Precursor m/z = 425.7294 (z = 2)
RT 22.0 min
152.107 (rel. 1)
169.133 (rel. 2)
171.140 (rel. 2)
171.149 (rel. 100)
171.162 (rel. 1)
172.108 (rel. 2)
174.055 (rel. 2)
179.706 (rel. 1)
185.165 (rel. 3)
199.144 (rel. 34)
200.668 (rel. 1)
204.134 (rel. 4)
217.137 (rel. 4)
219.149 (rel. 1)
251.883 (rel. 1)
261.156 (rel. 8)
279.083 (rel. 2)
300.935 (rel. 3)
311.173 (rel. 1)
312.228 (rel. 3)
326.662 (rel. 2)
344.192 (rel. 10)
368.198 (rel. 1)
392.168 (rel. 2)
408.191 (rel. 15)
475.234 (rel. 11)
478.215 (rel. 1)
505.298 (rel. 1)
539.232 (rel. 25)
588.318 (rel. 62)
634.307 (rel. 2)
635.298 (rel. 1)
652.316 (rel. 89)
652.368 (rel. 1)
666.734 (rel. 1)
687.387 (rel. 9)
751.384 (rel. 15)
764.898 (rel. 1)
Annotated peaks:
- y2 +GK, 204.134
- y3 +G, 261.156
- y4 +M(ox), 408.191
- y5 +M, 539.232
- y6 +L, 652.316
- y6++, 326.662
- y7 +V, 751.384
- b2 +VV, 199.144
- b3 +L, 312.228
- y4-CH4SO, 344.192
- y5-CH4SO, 475.234
- y6-CH4SO, 588.318
- y7-CH4SO, 687.387
- a2, 171.149
- internal-MM(ox), 279.083
- internal-LMM(ox), 392.168
Top hit: VVLMM(ox)GGK
Match probability: 0.98
Elemental formula: C36H67N9O10S2
Calculated monoisotopic mass: 849.4452 Da
Share of listed intensity explained: 91%
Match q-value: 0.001
Order taken from the database: G7-K8

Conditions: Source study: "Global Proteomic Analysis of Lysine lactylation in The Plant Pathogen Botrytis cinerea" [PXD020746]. Recorded for this sample: organism: Botrytis cinerea; strain: B05.10; material: mycelium; genotype: wild type; medium: YEPD; extract: anti-lactyllysine enriched tryptic peptides. Proteins were cut into peptides with trypsin. The fragmentation method was HCD, and the measurements were made on Q Exactive HF.